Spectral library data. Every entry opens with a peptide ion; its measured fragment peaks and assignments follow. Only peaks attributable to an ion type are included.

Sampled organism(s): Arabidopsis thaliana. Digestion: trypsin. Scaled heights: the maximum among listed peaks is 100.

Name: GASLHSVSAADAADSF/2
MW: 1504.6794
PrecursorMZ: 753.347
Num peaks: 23
110.0710 34 immonium H
120.0810 85 immonium F
159.1130 43 internal SV-CO
166.0860 77 y1
169.0970 24 internal SV-H2O
187.0710 44 internal AD
187.1080 35 internal SV
203.0660 47 internal DS
253.1180 100 y2
258.1080 48 internal AAD
350.1330 32 y3-H2O
498.7400 29 b11++
534.2590 26 b12++
553.2710 26 b6
634.3240 33 b7-H2O
652.3400 40 b7
792.3920 27 b9-H2O
810.4070 34 b9
881.4510 45 b10
996.4670 67 b11
1067.5110 52 b12
1138.5510 36 b13
1253.5740 23 b14
Conf.: 0.99

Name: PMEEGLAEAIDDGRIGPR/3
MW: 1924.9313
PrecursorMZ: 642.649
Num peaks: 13
175.1190 29 y1
201.1050 75 a2
229.0990 38 b2
358.1400 21 b3
385.7150 20 y7++
535.2910 19 y10++
635.3290 34 y12++
655.3980 19 y6
720.3820 51 y14++
784.9030 40 y15++
840.4210 22 y16-H2O++
849.4250 100 y16++
914.9460 61 y17++
Conf.: 0.99

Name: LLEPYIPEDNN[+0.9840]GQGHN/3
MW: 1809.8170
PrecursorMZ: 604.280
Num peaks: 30
136.0750 45 immonium Y
199.1070 38 internal EP-CO
199.1800 62 a2
227.1020 42 internal EP
227.1740 53 b2
233.1270 49 internal PY-CO
261.1220 100 internal PY
270.1190 18 y2
327.1390 22 y3
342.1280 32 internal PED
356.2170 19 b3
374.2060 57 internal PYI
456.1710 13 internal PEDN
495.1920 12 y5-NH3
512.2200 63 y5
532.7010 12 y10-H2O++
533.1940 22 y10-NH3++
541.7080 65 y10++
571.2010 12 internal PEDNN[+0.9840]
588.3370 13 a5
616.3330 33 b5
627.2440 37 y6
724.2630 12 y7-NH3
729.4140 29 b6
741.2910 23 y7
839.2850 13 y8-NH3
856.3150 39 y8
985.3510 20 y9
1065.3790 16 y10-NH3
1082.4130 42 y10
Conf.: 0.99